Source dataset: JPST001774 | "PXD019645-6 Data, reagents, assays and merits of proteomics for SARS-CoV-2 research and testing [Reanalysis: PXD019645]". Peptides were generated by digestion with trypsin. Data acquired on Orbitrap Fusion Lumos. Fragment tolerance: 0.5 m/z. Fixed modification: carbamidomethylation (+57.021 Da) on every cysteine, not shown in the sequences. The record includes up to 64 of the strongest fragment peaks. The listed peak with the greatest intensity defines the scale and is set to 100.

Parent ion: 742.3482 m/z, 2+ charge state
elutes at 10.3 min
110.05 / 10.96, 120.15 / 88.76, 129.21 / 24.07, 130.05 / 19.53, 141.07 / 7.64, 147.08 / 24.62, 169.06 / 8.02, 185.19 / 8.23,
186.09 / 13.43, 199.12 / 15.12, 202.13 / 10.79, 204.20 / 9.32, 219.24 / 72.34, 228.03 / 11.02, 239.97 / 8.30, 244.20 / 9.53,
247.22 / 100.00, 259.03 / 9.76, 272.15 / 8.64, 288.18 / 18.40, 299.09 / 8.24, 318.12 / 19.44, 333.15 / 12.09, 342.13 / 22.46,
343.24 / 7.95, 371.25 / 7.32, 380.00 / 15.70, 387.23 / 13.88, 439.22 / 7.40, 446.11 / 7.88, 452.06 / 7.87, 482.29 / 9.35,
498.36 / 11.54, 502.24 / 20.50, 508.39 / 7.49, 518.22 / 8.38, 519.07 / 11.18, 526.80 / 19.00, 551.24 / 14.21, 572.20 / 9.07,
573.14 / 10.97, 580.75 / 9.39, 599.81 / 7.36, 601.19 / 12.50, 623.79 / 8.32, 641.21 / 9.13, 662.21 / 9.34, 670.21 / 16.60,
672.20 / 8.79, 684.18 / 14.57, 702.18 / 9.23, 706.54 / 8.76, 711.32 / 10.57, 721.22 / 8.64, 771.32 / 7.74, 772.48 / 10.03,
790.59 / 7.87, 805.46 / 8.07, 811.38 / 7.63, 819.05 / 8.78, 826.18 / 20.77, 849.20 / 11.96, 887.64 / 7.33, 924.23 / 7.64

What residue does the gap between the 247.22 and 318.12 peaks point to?
The gap comes to 70.90. The residue that fits is alanine (A), residue mass 71.04.

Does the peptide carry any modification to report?
No modification to report.

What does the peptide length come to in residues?
It has 13 residues.

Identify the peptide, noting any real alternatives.
VFANPEDCVTFGK [high]

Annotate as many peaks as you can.
b2+ 247.22
Imm-F 120.15
a2+ 219.24
y1+ 147.08
y7+ 826.18
b3+ 318.12
y9++ 526.80
y5+ 551.24
y2-H2O+ 186.09
y3-H2O+ 333.15
y6+ 711.32
y2+ 204.20
b6-NH3+ 641.21
y4+ 452.06

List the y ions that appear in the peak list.
y1, y2, y4, y5, y6, y7 and y9.

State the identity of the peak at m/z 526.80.
The ion y9++ gives the peak at m/z 526.80; it corresponds to the last 9 residues (PEDCVTFGK), charge 2+.